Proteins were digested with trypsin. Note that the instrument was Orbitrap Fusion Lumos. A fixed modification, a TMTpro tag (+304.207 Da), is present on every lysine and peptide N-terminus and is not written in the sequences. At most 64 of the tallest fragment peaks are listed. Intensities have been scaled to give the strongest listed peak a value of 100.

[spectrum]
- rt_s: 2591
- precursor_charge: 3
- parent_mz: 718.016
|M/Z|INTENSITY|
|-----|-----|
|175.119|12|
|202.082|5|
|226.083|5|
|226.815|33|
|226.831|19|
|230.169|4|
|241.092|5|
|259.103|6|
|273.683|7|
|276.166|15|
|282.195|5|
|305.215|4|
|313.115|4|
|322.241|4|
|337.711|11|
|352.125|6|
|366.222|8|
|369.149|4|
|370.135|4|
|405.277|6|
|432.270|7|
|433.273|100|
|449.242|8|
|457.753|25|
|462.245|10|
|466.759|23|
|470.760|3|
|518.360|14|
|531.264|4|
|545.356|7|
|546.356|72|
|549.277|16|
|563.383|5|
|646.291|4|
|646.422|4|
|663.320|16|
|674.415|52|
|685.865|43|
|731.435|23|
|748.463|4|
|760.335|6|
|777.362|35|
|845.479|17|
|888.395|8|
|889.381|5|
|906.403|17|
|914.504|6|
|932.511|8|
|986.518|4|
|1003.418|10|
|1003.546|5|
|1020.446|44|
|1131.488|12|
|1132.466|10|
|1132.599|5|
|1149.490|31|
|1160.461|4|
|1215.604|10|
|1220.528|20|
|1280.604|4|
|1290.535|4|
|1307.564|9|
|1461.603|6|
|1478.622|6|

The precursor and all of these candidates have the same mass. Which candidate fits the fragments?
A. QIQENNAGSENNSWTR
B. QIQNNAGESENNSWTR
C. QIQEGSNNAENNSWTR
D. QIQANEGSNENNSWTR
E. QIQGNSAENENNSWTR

Best fit: E
b and y ions matched: 11 for A, 11 for B, 11 for C, 13 for D and 20 for E.

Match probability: 99%
Fragment annotation: 175.119 y(1)+, 202.082 int NS, 241.092 int GNS-H2O, 259.103 int GNS, 276.166 y(2)+, 305.215 intact tag, 405.277 a(1)+, 433.273 b(1)+, 462.245 y(3)+, 518.360 a(2)+, 531.264 y(4)-H2O+, 546.356 b(2)+, 549.277 y(4)+, 646.291 y(5)-NH3+, 646.422 a(3)+, 663.320 y(5)+, 674.415 b(3)+, 731.435 b(4)+, 760.335 y(6)-NH3+, 777.362 y(6)+, 845.479 b(5)+, 888.395 y(7)-H2O+, 889.381 y(7)-NH3+, 906.403 y(7)+, 914.504 b(6)-H2O+, 932.511 b(6)+, 986.518 b(7)-NH3+, 1003.418 y(8)-NH3+, 1003.546 b(7)+, 1020.446 y(8)+, 1131.488 y(9)-H2O+, 1132.466 y(9)-NH3+, 1132.599 b(8)+, 1149.490 y(9)+, 1220.528 y(10)+, 1290.535 y(11)-NH3+, 1307.564 y(11)+, 1461.603 y(13)-NH3+, 1478.622 y(13)+